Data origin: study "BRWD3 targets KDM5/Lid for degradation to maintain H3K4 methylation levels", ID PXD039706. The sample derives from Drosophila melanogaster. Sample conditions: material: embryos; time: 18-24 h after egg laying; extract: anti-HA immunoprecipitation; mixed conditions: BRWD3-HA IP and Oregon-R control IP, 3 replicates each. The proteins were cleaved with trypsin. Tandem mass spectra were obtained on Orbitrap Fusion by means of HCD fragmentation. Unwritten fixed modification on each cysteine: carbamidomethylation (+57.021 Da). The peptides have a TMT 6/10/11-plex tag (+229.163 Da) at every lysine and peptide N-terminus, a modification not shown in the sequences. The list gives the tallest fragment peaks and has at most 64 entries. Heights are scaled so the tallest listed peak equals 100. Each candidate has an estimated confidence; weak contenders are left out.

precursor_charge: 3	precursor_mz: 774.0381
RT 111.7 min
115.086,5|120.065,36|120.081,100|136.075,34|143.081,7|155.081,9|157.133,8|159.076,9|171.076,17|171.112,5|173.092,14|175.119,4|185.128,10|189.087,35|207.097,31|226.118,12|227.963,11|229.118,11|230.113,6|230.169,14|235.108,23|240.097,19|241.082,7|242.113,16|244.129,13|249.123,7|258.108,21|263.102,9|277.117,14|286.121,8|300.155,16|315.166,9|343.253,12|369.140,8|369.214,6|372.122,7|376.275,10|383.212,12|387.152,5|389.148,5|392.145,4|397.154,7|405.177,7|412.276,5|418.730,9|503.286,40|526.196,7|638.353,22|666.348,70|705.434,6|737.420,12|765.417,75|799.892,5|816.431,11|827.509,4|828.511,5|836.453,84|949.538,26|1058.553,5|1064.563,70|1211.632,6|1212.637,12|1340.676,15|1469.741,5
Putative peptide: LCYVALDFEQEMATAAAST
Estimated probability: 0.99
Elemental formula: C98[13C]4H159N22[15N]O34S2
Order taken from the database: Q10-A17
Identified fragments: {"120.08": "imm F", "836.45": "b5", "765.42": "b4", "666.35": "b3", "1064.56": "b7", "503.29": "b2", "120.07": "y1", "189.09": "y2-H2O", "136.08": "imm Y", "207.10": "y2", "949.54": "b6", "235.11": "internal DF-CO", "638.35": "a3", "258.11": "internal EQ", "240.10": "internal EQ-H2O", "300.16": "internal ALD", "1340.68": "b9", "230.17": "cleaved tag", "277.12": "internal FE", "173.09": "internal AT", "244.13": "internal ATA", "226.12": "internal ATA-H2O", "737.42": "a4", "343.25": "b1", "229.12": "internal LD", "185.13": "internal AL", "263.10": "internal DF", "159.08": "internal AS", "315.17": "internal ATAA", "155.08": "internal AT-H2O", "157.13": "internal AL-CO", "369.14": "internal EQE-H2O", "405.18": "internal FEQ", "143.08": "internal AA", "249.12": "internal FE-CO", "1211.63": "b8", "230.11": "internal AAS", "115.09": "internal AA-CO", "171.11": "internal VA", "387.15": "internal EQE", "389.15": "internal QEM", "392.15": "internal DFE"}